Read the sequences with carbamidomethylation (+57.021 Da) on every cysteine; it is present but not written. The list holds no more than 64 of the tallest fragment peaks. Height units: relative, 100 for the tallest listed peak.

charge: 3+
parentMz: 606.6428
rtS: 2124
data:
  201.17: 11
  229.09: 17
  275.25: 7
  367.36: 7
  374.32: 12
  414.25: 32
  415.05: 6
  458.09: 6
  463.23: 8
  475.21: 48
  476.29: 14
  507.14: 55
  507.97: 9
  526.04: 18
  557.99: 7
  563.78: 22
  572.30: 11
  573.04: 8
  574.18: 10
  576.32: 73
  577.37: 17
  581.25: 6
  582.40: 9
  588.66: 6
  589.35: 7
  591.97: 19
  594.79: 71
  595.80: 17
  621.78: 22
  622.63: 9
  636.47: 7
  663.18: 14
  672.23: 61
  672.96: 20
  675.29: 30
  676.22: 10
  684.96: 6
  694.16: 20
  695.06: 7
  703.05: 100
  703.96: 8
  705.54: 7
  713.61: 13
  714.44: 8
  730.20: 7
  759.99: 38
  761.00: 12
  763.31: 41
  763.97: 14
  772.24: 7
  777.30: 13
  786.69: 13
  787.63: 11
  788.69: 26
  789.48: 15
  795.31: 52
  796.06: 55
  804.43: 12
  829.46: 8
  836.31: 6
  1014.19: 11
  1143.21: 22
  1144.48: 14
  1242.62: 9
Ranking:
1) DIGQPTTTEAEVTTVQK (99%)
Modifications: none
Calculated monoisotopic mass: 1816.9054 Da
Bond coverage: 9 of 16
Source protein: Acrosomal protein KIAA1210 (Kiaa1210, E9Q0C6)
Labelled peaks: y(2) +QK at 275.25, y(3) +V at 374.32, y(4) +T at 475.21, y(5) +T at 576.32, y(6) +V at 675.29, y(7) +E at 804.43, y(13)²⁺ at 703.05, y(15)²⁺ +GQ at 795.31, b(2) +DI at 229.09, b(4) +GQ at 414.25, b(11)²⁺ at 572.30, b(12) +V at 1242.62, b(12)²⁺ at 621.78, b(13)²⁺ +T at 672.23, b(15)²⁺ +TV at 772.24, b(16)²⁺ +Q at 836.31, y(11)-H2O²⁺ at 594.79, b(9)-H2O²⁺ at 463.23, b(15)-H2O²⁺ at 763.31, a(2) at 201.17, b(4) iso1 at 415.05, y(4) iso1 at 476.29, y(5) iso1 at 577.37, y(6) iso1 at 676.22

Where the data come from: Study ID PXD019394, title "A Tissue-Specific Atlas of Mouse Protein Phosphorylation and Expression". The sample was prepared from Mus musculus. Peptides were produced with trypsin as the protease. Fragmentation: CID; instrument: LTQ Orbitrap. Fragment m/z values are accurate only to about 0.5.